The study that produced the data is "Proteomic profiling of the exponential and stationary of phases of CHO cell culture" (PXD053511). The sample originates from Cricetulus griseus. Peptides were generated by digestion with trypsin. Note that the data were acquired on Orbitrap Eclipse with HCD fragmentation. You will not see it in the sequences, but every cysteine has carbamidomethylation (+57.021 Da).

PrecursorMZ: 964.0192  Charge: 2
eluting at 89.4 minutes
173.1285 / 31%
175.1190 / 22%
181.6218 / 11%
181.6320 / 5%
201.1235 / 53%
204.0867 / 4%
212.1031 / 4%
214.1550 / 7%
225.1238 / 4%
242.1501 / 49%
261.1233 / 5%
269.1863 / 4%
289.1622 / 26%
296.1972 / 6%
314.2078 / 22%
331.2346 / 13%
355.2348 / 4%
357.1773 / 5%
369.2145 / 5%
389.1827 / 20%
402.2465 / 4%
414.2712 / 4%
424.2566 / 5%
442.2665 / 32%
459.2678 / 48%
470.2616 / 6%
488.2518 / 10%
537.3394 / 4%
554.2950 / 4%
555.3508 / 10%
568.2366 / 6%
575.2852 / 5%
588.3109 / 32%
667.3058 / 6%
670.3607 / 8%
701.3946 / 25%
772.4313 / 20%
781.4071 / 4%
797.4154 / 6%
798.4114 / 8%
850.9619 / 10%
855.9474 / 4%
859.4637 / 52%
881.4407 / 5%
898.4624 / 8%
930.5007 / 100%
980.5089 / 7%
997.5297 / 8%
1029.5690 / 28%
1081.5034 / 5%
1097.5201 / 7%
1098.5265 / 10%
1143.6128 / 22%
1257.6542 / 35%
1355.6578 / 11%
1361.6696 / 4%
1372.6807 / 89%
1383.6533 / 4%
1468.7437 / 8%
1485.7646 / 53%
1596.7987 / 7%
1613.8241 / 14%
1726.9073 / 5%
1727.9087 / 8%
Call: TVLQIDNNVASALEGINR - very strong, 99%
Molecular formula: C81H139N25O29 | Theoretical neutral mass: 1926.0171 Da | Precursor error: +3.5 ppm | Explained intensity: 83% | Cleavages seen: 16 of 17 | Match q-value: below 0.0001 | Protein: Mitochondrial import receptor subunit TOM34 (Tomm34, A0A3L7HDR5) | Precursor neutral mass: 1926.024 Da | Stretches of unproven order: T1-V2
Labelled peaks: y1 (175.12), y2 (289.16), y3 (402.25), y4 (459.27), y5 (588.31), y6 (701.39), y7 (772.43), y8 (859.46), y9 (930.50), y10 (1029.57), y11 (1143.61), y12 (1257.65), y13 (1372.68), y14 (1485.76), y15 (1613.82), y16 (1726.91), b2 (201.12), b3 (314.21), b4 (442.27), b5 (555.35), b8 (898.46), b9 (997.53), y13-NH3 (1355.66), y15-NH3 (1596.80), y15-H2O²⁺ (798.41), b3-H2O (296.20), b4-H2O (424.26), b5-H2O (537.34), b8-NH3 (881.44), b9-NH3 (980.51), a2 (173.13), a4 (414.27), LQ-CO internal (214.16), LQ internal (242.15), LQI internal (355.23), QID internal (357.18), LQID internal (470.26), y16+i (1727.91)